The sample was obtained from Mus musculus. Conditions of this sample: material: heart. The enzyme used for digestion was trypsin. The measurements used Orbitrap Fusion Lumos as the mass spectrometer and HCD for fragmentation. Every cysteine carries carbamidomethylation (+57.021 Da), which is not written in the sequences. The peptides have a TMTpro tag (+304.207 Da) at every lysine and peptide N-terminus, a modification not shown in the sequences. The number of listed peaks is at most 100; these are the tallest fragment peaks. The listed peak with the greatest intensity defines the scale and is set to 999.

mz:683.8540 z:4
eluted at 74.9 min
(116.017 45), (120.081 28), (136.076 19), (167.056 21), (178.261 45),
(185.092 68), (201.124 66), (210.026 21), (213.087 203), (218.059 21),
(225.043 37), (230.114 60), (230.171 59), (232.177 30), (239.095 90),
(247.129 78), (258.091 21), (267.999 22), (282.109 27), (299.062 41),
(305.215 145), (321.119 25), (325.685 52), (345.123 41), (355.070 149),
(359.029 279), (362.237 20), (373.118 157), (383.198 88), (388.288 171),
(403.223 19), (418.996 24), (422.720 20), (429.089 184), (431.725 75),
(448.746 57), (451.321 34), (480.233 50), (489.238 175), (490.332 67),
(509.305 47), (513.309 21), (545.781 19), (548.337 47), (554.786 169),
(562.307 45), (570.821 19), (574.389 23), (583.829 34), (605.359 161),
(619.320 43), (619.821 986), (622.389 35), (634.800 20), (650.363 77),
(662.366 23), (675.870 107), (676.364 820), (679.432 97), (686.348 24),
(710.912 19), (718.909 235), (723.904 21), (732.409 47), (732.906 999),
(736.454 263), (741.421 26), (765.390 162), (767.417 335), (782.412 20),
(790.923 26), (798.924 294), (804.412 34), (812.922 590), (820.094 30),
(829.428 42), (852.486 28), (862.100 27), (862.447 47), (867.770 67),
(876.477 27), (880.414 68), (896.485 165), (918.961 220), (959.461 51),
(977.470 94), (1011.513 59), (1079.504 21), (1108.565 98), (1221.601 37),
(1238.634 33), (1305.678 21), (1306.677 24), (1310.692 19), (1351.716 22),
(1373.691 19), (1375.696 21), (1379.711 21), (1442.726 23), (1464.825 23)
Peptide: GFLTERDDILCPDCGKDI
Posterior probability: 99%
Modifications: only the fixed ones | Formula: C105[13C]14H192N26[15N]4O38S2 | Error: +2.3 ppm | Backbone bonds with an ion: 15 of 17 | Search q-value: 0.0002 | Species: Mus musculus | Neutral mass: 2731.387 Da | Order not fixed by the main ion series: T4-E5, R6-D7
Fragment matches:
247.129 y2
679.432 y3
736.454 y4
896.485 y5
448.746 y5^2+
1011.513 y6
1108.565 y7
554.786 y7^2+
634.800 y8^2+
362.237 b1
509.305 b2
622.389 b3
852.486 b5
562.307 b7^2+
1238.634 b8
619.821 b8^2+
1351.716 b9
676.364 b9^2+
732.906 b10^2+
812.922 b11^2+
918.961 b13^2+
829.428 b16^3+
867.770 b17^3+
545.781 y7-18^2+
1221.601 b8-17
723.904 b10-18^2+
804.412 b11-17^2+
185.092 PD-28 internal
213.087 PD internal
218.059 CG internal
258.091 CP internal
373.118 CPD internal
490.332 GK internal
548.337 KD internal
605.359 GKD internal
650.363 CGK internal
765.390 DCGK internal
862.447 PDCGK internal
977.470 PDCGKD internal
120.081 Imm-F
305.215 whole tag